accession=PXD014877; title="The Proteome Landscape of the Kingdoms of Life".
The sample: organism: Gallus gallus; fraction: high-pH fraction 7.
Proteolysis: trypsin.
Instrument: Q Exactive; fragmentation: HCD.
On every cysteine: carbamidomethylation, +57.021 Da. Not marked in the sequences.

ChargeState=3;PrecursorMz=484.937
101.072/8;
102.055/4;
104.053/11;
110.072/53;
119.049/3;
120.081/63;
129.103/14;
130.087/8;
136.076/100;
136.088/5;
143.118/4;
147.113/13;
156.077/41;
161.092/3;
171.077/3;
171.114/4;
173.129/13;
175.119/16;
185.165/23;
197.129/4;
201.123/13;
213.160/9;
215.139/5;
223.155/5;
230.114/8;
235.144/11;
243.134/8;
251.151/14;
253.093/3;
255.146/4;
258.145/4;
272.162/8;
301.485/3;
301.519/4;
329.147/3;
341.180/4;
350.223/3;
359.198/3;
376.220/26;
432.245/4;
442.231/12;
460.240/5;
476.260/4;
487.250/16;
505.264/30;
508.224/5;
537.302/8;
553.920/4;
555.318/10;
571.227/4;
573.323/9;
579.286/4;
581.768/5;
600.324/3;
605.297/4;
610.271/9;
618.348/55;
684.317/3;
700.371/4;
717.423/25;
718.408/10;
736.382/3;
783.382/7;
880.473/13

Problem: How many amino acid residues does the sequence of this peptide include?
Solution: 13 amino acid residues.

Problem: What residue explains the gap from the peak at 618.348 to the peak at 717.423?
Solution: The peaks are 99.075 apart, matching valine (V) with residue mass 99.068.

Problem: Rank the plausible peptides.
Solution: TSTGLLYVIETQK
Confidence: secure

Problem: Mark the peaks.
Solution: Y immonium = 136.076; y5 = 618.348; y4 = 505.264; y3 = 376.220; y6 = 717.423; internal VI-CO = 185.165; y4-H2O = 487.250; y1-H2O = 129.103; y1 = 147.113; y7 = 880.473; b5-H2O = 442.231; b6-H2O = 555.318; internal VI = 213.160; b6 = 573.323; y1-NH3 = 130.087; internal TQ = 230.114; internal IE = 243.134; Q immonium = 101.072; internal TGL = 272.162; internal IE-CO = 215.139; b5 = 460.240; y2-NH3 = 258.145; internal GL = 171.114; internal GL-CO = 143.118; a5 = 432.245; E immonium = 102.055; a2 = 161.092; b7 = 736.382; b2-H2O = 171.077; y3-NH3 = 359.198; b4-H2O = 329.147; y5-H2O = 600.324

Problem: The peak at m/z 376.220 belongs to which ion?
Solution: At m/z 376.220 the ion is y3, which denotes the last 3 residues (TQK), charge 1+.

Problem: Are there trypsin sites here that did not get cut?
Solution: None.

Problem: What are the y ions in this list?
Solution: y1, y3, y4, y5, y6 and y7.

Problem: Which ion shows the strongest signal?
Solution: For m/z 136.076, the assignment is Y immonium: the immonium ion of tyrosine.